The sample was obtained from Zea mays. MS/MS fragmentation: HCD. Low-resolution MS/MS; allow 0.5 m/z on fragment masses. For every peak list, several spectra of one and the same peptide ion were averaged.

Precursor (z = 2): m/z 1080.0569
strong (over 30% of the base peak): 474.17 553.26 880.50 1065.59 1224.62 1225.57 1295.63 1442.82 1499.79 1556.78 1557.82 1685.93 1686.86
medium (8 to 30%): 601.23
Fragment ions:
ion	m/z
y4	553.26
y7 +DLV	880.50
y10 +C(+57.02)AL	1224.62
y11 +A	1295.63
y12 +F	1442.82
y13 +G	1499.79
y14 +G	1556.78
y15 +E	1685.93
b4	474.17
y10 isotope	1225.57
y14 isotope	1557.82
y15 isotope	1686.86
Call: FVQVEGGFAC(+57.02)ALDLVQHIR (90%)
Mods: carbamidomethylation on C10
Chemical formula: C97H151N27O27S
Calculated mass: 2158.0993 Da
Share of listed intensity explained: 94%
Protein: Methylenetetrahydrofolate reductase (NADH) 1 (Q9SE94)
Taxon: Zea mays